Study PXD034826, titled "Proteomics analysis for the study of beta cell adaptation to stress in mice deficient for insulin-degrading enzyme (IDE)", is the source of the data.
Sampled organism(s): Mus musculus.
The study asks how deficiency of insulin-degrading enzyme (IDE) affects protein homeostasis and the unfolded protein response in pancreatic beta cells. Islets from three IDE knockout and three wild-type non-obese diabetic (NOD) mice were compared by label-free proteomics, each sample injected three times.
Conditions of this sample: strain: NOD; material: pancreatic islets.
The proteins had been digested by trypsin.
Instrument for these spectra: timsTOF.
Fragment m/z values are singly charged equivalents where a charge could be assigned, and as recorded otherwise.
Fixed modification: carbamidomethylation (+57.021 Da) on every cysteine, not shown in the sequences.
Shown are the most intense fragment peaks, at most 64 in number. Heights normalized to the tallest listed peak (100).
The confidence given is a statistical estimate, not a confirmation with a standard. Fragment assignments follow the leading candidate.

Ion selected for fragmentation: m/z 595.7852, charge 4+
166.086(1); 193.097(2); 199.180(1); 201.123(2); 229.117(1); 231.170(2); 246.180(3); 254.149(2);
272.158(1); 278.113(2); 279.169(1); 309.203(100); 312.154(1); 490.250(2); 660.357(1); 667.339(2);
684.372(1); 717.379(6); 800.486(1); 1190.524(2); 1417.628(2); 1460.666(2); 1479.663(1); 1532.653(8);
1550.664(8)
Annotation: 246.180: y2; 312.154: b3-H2O; 490.250: y4; 660.357: y6; 717.379: y7; 1532.653: b13-H2O; 1550.664: b13
Assignment: ETVVEVPQVTWEDIGGLEDVK, carrying a calcium ion in place of two protons (+37.947 Da) at an undetermined site - about even, 40%; or something unlisted - about even, 60%
Measured neutral mass: 2379.112 Da